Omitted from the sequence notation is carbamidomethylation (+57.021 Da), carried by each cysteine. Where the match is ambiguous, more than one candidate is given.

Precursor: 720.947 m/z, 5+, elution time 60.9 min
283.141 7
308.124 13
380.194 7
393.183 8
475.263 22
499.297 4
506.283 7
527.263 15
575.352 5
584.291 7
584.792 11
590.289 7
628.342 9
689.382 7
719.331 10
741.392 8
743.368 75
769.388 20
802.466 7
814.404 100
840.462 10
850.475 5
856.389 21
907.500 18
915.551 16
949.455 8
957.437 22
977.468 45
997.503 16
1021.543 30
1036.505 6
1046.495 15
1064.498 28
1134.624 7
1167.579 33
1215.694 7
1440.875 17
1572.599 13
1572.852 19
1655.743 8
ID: RQTIEDAYSPPANFLEIDVCNPLTHEDGKDR [90%]
Chemical formula: C154H238N44O54S
Theoretical neutral mass: 3599.6951 Da
Matched intensity: 64%
Bond coverage: 13 of 30
Protein match: Sorting nexin-3 (G4VLM8)
Protein's organism: Schistosoma mansoni
Marked peaks:
814.404	b7
743.368	b6
977.468	b8
1167.579	y10
1064.498	b9
475.263	y4
957.437	y8
856.389	y7
527.263	internal PPANF
1046.495	b9-H2O
719.331	y6
628.342	b5
1655.743	y14
590.289	y5
380.194	internal PPAN
584.291	y10++
283.141	internal PAN
1036.505	a9
499.297	b4

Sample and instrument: Organism of origin: Schistosoma mansoni. Sample conditions: material: esophageal fragment; time: adult, 45 days after mouse infection. Cleaved with trypsin.